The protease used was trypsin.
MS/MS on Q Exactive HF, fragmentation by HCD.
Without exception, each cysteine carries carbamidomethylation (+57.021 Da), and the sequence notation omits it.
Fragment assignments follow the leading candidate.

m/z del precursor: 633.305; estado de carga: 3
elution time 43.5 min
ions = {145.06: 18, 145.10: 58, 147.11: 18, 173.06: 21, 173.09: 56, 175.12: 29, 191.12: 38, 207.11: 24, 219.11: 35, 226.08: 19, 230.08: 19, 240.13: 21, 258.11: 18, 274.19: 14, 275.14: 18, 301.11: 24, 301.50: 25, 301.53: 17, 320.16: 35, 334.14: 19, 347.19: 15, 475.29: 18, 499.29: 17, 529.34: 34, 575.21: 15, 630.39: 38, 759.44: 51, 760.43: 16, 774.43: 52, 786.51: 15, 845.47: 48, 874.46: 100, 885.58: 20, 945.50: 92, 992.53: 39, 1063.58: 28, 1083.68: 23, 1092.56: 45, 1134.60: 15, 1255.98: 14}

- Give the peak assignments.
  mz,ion
774.43,y7
845.47,y8
992.53,y9
1063.58,y10
301.11,b3
173.06,b2
258.11,internal DAA
475.29,y4
147.11,y1
145.06,a2
347.19,y3
1134.60,y11

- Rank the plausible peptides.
  GDQSFNDAAFAGLEKAEK
Assignment confidence: secure, 99%

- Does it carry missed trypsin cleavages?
  After K15; 1 in total.